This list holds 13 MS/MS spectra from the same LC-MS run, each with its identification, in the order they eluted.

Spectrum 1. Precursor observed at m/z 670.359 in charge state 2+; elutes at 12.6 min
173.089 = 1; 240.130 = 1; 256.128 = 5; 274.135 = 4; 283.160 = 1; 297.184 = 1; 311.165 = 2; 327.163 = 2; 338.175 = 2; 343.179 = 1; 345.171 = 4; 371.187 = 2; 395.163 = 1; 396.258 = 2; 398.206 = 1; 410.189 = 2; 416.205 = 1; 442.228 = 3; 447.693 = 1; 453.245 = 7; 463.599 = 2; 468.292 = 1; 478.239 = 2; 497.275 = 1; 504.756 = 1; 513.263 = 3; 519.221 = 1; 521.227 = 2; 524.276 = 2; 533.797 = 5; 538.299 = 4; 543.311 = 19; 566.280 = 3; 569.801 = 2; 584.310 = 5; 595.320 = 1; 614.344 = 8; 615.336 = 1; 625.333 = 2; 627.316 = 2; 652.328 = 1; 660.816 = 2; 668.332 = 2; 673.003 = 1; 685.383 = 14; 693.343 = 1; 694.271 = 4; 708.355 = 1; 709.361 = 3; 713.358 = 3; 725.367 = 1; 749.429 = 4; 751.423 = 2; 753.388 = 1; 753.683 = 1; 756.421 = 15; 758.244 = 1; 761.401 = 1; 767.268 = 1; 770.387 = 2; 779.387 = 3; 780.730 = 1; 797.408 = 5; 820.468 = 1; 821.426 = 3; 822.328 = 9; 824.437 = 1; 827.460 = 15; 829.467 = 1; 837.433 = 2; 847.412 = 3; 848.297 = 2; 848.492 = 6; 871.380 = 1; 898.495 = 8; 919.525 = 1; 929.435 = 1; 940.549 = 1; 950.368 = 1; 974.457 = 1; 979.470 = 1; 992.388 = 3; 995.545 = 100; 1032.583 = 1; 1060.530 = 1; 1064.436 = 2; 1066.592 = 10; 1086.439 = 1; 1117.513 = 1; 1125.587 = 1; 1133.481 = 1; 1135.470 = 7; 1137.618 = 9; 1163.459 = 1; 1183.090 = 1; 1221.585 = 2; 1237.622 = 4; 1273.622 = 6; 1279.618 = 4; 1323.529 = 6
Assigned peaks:
y5	543.311
y6	614.344
y7	685.383
y8	756.421
y9	827.460
y10	898.495
y11	995.545
y12	1066.592
y12 2+	533.797
y13	1137.618
b3	274.135
b4	345.171
b5	442.228
b6	513.263
b7	584.310
b10	797.408
b3-H2O	256.128
b4-H2O	327.163
b7-H2O	566.280
b9-H2O	708.355
b10-H2O	779.387
b13-H2O 2+	538.299
int. TA	173.089
int. AAP	240.130
int. AAPA	311.165
int. PAKV	396.258
int. PAAAAA	453.245
ID: TTAAPAAAAAPAKVE, probability 0.99
Elemental formula: C58H98N16O20

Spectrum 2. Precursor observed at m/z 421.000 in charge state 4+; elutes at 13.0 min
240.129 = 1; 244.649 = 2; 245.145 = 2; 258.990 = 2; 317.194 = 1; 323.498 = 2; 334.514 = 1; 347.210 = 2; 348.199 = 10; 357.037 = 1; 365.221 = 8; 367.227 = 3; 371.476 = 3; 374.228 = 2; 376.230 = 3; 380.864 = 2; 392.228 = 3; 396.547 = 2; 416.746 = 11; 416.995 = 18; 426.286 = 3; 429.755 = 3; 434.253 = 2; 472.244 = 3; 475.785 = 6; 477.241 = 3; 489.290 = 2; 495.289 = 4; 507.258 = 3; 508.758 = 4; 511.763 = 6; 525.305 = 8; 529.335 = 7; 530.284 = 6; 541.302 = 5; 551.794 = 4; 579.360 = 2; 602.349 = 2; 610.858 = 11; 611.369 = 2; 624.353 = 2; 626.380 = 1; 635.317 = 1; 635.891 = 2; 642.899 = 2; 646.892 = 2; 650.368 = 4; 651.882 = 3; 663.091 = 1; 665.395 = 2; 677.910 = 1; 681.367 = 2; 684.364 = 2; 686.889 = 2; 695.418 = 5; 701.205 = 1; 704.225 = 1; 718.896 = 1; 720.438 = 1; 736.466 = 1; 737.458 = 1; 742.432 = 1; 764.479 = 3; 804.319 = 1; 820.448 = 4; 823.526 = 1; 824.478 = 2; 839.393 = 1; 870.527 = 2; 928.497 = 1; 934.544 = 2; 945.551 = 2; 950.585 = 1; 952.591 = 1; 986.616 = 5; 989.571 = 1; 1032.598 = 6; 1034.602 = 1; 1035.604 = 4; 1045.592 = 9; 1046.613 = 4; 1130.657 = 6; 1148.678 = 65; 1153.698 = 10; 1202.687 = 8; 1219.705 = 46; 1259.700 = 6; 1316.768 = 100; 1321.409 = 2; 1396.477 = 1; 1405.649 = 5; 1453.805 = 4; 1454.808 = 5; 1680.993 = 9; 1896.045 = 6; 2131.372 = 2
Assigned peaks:
y5	681.367
y7	950.585
y7 2+	475.785
y8 2+	525.305
y9	1148.678
y10	1219.705
y11	1316.768
y12	1453.805
b3	365.221
b11 2+	642.899
y6-NH3	820.448
y8-NH3	1032.598
y9-H2O	1130.657
y10-NH3	1202.687
y11-NH3 2+	650.368
y12-NH3 2+	718.896
b3-H2O	347.210
b3-NH3	348.199
precursor-NH3 4+	416.746
precursor	1680.993
int. PAVV	367.227
precursor-NH3 4+ iso1	416.995
y12 iso1	1454.808
ID: KVHPAVVIRQRKSY, probability 0.99
Elemental formula: C76H129N25O18
Species: Homo sapiens

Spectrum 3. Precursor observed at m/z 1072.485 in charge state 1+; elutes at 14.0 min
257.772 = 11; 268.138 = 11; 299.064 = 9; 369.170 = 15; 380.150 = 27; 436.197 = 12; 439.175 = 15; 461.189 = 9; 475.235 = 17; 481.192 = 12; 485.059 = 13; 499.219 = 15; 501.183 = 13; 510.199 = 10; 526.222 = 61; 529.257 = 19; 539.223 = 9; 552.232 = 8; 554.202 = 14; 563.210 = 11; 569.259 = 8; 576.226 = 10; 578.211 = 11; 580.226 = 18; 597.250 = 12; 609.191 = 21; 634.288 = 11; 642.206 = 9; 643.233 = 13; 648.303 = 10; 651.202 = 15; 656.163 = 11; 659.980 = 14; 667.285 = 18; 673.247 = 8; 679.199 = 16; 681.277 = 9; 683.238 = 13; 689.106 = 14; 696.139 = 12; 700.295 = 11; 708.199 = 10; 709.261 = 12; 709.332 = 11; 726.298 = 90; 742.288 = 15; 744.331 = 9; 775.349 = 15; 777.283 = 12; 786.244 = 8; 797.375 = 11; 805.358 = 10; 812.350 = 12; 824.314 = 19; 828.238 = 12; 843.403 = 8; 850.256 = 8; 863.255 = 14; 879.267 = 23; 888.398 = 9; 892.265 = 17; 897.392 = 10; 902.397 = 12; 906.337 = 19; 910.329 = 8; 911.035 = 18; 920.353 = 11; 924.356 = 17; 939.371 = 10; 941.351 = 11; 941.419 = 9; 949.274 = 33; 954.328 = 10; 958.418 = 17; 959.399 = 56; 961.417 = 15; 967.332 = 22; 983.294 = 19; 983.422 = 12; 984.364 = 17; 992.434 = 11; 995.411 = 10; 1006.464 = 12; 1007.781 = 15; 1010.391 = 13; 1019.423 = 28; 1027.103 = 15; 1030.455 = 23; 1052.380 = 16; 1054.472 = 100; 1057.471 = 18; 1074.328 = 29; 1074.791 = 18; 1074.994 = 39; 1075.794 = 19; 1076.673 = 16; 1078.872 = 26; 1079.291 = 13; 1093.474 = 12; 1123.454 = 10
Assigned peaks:
y7	805.358
b2	268.138
b4	526.222
b5	597.250
b6	726.298
b8	941.419
y5-H2O	529.257
b5-NH3	580.226
b6-NH3	709.261
b8-NH3	924.356
a5	569.259
precursor-H2O	1054.472
ID: [Gln->pyro-Glu]-QREEAENTL, probability 0.99
Elemental formula: C43H69N13O19
Species: Homo sapiens

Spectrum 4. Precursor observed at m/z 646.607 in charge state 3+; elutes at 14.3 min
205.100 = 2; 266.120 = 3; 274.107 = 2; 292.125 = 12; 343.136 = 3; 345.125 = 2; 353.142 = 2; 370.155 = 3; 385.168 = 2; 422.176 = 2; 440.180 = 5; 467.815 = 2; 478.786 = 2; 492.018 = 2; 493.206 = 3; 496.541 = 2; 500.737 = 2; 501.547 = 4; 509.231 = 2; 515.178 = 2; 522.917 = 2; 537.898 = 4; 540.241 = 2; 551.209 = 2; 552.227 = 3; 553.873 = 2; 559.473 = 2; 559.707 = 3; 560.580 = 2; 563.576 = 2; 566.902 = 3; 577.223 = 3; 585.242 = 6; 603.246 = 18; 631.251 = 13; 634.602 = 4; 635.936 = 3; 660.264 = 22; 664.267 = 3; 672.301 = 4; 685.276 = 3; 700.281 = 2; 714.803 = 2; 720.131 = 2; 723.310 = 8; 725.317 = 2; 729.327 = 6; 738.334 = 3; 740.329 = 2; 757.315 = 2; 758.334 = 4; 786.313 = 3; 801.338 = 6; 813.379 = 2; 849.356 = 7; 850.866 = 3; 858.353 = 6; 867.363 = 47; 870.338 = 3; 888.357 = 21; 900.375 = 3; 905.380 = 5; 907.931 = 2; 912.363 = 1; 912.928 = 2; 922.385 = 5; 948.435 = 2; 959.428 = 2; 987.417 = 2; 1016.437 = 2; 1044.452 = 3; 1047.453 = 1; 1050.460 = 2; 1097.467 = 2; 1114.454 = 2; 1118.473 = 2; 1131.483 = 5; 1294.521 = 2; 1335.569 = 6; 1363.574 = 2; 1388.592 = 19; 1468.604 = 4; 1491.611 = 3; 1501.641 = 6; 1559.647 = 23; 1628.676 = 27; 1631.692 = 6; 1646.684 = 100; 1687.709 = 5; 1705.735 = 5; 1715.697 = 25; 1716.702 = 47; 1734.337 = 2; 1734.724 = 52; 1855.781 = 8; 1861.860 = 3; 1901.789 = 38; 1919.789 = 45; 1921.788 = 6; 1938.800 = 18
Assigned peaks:
y1	205.100
y2	292.125
y5	493.206
y8	664.267
y12	922.385
y13	1050.460
y16	1335.569
b2	266.120
b3	353.142
b4	440.180
b5	603.246
b6	660.264
b7	757.315
b8	888.357
b9	1016.437
b10 2+	552.227
b15	1388.592
b16 2+	723.310
b18	1559.647
b19	1646.684
b20 2+	867.363
y2-H2O	274.107
y15-NH3 2+	631.251
b4-H2O	422.176
b5-H2O	585.242
b7-H2O 2+	370.155
b8-H2O	870.338
b16-NH3 2+	714.803
b19-H2O	1628.676
b20-H2O	1715.697
b20-NH3	1716.702
b20-H2O 2+	858.353
a7	729.327
ID: HQSSYGPMKSGGGGGGGGSSW, probability 0.99
Elemental formula: C80H116N26O29S
Species: Homo sapiens

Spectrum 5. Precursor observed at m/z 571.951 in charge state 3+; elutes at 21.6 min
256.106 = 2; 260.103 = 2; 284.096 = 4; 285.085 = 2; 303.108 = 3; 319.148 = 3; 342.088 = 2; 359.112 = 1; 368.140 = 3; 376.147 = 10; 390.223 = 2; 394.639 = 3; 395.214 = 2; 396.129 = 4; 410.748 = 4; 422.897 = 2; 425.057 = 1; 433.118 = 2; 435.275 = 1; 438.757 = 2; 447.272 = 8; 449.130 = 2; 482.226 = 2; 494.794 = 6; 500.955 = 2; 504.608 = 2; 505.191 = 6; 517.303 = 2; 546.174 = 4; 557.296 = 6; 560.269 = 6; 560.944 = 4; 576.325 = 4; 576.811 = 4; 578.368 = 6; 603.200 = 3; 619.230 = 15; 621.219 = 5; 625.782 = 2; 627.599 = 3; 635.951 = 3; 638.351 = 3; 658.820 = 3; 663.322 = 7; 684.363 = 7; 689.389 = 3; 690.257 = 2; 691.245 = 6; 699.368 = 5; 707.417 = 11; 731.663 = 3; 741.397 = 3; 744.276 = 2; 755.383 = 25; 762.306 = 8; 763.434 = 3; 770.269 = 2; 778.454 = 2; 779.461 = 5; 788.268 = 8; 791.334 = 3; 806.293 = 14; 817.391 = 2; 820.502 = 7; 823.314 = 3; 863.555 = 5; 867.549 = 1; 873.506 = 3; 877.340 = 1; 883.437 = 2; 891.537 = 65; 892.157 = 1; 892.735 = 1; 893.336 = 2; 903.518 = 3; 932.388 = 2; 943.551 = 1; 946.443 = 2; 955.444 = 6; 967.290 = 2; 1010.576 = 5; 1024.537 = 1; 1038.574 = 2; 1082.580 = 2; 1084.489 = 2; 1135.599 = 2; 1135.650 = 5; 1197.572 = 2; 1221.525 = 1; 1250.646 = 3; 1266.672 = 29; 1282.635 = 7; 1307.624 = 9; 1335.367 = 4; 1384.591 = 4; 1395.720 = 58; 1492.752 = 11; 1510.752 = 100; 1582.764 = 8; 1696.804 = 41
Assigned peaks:
y6	823.314
b5	578.368
b6	707.417
b7	820.502
b7 2+	410.748
b8	891.537
b9 2+	494.794
b10 2+	576.325
b11	1266.672
b12	1395.720
b13 2+	755.383
y4-NH3	546.174
y6-NH3	806.293
y7-NH3	877.340
y11-NH3	1384.591
y13-H2O	1582.764
b6-H2O	689.389
b8-H2O	873.506
b13-NH3	1492.752
int. DEN	359.112
int. PYD	376.147
int. PYDE	505.191
int. PYDEN	619.230
ID: LAKHKELAPYDENW, probability 0.99
Elemental formula: C79H116N20O23
Species: Homo sapiens

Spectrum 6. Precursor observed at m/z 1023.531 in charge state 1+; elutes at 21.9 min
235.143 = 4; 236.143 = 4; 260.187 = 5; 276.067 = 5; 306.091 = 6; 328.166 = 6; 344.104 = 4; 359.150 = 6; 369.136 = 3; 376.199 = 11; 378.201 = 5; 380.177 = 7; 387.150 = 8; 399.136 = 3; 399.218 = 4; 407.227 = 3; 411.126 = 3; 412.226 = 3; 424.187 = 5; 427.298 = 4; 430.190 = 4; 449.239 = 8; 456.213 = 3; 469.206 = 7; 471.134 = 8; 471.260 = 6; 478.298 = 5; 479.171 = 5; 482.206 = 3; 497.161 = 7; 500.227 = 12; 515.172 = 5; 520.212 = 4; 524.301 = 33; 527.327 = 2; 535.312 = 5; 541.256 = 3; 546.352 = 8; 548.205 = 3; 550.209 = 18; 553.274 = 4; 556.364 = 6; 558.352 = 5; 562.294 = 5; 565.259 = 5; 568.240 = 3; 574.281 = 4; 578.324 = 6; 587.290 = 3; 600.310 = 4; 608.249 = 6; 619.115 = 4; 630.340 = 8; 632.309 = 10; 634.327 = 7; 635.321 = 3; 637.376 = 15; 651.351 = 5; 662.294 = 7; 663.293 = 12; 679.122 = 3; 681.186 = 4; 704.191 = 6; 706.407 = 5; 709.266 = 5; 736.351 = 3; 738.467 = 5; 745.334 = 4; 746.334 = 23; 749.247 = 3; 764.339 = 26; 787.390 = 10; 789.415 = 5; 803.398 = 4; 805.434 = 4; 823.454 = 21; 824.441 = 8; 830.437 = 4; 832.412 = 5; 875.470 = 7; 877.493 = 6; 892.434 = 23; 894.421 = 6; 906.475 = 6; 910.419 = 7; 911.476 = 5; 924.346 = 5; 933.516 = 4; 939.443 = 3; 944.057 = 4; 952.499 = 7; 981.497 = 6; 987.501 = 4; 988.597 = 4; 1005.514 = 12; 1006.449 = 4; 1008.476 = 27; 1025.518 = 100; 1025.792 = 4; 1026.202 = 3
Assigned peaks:
y2	260.187
y4	524.301
y5	637.376
y7	823.454
y8	952.499
b4	387.150
b5	500.227
b6	663.293
b7	764.339
b8	892.434
y7-H2O	805.434
b4-H2O	369.136
b5-H2O	482.206
b7-H2O	746.334
a4	359.150
a7	736.351
precursor-H2O	1005.514
int. IYT	378.201
ID: AEGEIYTKL, probability 0.99
Elemental formula: C46H74N10O16
Species: Homo sapiens

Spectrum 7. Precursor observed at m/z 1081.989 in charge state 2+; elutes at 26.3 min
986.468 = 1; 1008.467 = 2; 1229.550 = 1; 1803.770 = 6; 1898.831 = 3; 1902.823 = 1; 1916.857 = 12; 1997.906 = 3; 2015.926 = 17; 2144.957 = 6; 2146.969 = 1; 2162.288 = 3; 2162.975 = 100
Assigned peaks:
b8	986.468
b10	1229.550
b15	1803.770
b16	1916.857
b17	2015.926
b17 2+	1008.467
b16-H2O	1898.831
b17-H2O	1997.906
precursor	2162.975
ID: LTWQRDGEDQTQDTELVE, probability 0.90
Elemental formula: C90H139N25O37

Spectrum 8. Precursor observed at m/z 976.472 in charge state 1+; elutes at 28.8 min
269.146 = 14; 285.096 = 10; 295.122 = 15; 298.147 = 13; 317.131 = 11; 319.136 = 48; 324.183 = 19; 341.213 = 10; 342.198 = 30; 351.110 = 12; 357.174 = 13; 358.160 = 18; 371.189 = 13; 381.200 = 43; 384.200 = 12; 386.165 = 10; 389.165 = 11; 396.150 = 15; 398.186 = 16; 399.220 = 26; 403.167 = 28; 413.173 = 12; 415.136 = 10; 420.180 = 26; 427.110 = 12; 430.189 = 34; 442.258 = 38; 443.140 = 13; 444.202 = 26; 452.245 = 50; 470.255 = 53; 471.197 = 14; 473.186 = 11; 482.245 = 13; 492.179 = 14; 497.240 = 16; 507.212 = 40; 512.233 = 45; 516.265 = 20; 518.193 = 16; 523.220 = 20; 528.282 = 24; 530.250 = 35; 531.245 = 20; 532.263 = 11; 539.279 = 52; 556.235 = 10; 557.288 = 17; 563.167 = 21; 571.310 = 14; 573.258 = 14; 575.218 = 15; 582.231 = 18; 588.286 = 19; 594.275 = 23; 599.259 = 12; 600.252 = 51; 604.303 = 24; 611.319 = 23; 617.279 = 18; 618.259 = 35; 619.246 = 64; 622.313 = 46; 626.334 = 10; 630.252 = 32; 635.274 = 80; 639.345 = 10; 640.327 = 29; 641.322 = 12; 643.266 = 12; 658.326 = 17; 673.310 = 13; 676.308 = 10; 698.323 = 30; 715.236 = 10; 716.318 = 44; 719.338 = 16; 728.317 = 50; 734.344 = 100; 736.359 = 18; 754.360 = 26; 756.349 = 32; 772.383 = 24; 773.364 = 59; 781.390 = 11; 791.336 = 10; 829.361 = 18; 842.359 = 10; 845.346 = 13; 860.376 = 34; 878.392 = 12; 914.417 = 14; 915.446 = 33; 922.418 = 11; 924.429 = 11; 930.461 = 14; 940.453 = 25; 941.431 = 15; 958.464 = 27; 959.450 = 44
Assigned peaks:
y2	319.136
y3	420.180
y4	507.212
y6	635.274
y7	734.344
b3	342.198
b4	399.220
b5	470.255
b6	557.288
b7	658.326
b8	772.383
y6-NH3	618.259
y7-H2O	716.318
b4-H2O	381.200
b5-H2O	452.245
b6-H2O	539.279
b7-H2O	640.327
b8-H2O	754.360
a5	442.258
precursor-H2O	958.464
precursor-NH3	959.450
int. IVGA	341.213
b7-H2O iso1	641.322
ID: EIVGASTNW, probability 0.99
Elemental formula: C43H65N11O15
Species: Homo sapiens

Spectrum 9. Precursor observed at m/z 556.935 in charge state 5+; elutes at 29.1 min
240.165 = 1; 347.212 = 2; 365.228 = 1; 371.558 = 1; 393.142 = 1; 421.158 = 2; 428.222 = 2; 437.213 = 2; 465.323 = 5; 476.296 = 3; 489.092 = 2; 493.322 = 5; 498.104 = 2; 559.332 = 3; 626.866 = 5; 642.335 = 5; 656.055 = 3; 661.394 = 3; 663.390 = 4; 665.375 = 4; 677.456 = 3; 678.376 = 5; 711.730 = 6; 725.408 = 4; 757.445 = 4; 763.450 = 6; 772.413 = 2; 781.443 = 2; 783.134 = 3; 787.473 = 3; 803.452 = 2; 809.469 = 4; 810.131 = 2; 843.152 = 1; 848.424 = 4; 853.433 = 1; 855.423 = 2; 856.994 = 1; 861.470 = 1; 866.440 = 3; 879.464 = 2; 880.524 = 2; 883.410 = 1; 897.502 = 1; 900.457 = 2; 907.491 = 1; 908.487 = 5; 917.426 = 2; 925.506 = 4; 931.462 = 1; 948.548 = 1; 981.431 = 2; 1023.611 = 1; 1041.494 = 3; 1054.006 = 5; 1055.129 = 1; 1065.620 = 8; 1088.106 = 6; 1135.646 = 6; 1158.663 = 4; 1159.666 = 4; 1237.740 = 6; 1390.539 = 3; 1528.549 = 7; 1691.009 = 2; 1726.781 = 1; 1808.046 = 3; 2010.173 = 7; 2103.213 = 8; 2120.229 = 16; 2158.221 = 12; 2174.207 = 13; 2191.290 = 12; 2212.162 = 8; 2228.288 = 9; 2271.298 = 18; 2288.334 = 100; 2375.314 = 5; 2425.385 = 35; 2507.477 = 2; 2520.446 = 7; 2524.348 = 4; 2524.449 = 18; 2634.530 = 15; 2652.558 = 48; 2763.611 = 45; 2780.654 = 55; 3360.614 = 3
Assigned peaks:
y6	678.376
y17	2120.229
y18	2191.290
y19	2288.334
y19 3+	763.450
y20	2425.385
y21	2524.449
y22	2652.558
b4	493.322
b6	661.394
y9-H2O	1135.646
y18-NH3	2174.207
y19-NH3	2271.298
y21-NH3	2507.477
y22-H2O	2634.530
b2-NH3	240.165
b4-NH3	476.296
a4	465.323
precursor	2780.654
int. KVH	365.228
ID: KKVHPAVVIRQRKSYRRKDGVFL, probability 0.90
Elemental formula: C126H214N42O29
Species: Homo sapiens

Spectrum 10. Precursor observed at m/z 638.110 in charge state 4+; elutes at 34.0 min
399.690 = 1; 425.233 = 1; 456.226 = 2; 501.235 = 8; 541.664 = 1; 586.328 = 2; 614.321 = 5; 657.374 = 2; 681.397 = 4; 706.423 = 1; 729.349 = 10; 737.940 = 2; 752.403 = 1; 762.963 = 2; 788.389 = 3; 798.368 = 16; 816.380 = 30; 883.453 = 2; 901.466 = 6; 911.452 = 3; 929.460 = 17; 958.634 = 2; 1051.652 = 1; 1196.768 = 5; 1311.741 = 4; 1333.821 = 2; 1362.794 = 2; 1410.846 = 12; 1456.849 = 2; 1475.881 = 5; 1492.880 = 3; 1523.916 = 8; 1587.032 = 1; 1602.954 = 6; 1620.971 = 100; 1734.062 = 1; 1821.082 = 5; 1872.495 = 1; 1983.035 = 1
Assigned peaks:
y8	958.634
y12	1410.846
y13	1523.916
y14	1620.971
y15	1734.062
y16	1821.082
b4	501.235
b5	614.321
b6	729.349
b7	816.380
b8	929.460
y14-H2O	1602.954
b7-H2O	798.368
b7-H2O 2+	399.690
b8-H2O	911.452
b8-H2O 2+	456.226
a5	586.328
a7	788.389
a8	901.466
int. PLVD	425.233
ID: RETNLDSLPLVDTHSKRTLLIK, probability 0.90
Elemental formula: C111H193N33O35
Species: Homo sapiens

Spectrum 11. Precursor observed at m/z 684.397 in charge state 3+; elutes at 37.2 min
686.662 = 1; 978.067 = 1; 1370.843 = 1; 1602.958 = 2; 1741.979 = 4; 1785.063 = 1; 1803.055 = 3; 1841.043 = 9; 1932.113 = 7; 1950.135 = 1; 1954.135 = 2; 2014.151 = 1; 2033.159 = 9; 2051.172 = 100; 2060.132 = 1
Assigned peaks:
y15	1741.979
y16	1841.043
y17	1954.135
b14	1602.958
b16	1803.055
b17	1932.113
y12-H2O	1370.843
b16-H2O	1785.063
precursor	2051.172
ID: PLVDTHSKRTLLIKTVET, probability 0.90
Elemental formula: C91H159N25O28
Species: Homo sapiens

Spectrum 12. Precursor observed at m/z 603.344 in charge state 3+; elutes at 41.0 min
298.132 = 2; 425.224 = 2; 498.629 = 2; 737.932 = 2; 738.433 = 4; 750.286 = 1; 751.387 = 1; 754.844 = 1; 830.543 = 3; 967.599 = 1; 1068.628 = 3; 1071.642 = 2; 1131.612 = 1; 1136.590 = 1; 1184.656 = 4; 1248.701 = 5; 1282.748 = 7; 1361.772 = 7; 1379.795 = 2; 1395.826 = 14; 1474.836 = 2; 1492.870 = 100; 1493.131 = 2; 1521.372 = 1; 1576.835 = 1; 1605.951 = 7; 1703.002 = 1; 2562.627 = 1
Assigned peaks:
y7	830.543
y8	967.599
y9	1068.628
y11	1282.748
y12	1395.826
y13	1492.870
y14	1605.951
y13-H2O	1474.836
y13-H2O 2+	737.932
y13-NH3 2+	738.433
b3-H2O	298.132
ID: DSLPLVDTHSKRTLLI, probability 0.90
Elemental formula: C80H138N22O25
Species: Homo sapiens

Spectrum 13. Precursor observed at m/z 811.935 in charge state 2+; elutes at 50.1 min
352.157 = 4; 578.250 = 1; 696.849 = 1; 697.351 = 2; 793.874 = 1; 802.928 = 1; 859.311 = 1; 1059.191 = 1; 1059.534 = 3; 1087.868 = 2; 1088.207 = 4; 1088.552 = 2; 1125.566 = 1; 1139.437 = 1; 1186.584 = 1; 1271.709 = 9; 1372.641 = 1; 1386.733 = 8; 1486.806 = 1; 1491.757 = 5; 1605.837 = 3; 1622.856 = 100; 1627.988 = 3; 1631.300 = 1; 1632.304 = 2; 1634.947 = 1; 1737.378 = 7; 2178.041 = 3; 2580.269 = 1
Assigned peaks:
y11	1271.709
y12	1386.733
b3	352.157
b5	578.250
b12 2+	696.849
b13	1491.757
precursor-H2O 2+	802.928
precursor	1622.856
ID: HVDPENFRLLGNVL, probability 0.90
Elemental formula: C73H115N21O21

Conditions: The material is from Homo sapiens. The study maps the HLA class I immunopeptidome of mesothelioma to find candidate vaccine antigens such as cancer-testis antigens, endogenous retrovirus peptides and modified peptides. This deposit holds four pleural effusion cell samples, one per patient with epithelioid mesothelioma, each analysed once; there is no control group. Experimental condition: material: pleural effusion cells; clinical group: epithelioid malignant pleural mesothelioma; extract: HLA class I peptides (W6/32 immunoprecipitation). The peptides were not produced by a protease digestion step. Spectra from Bruker Daltonics timsTOF series.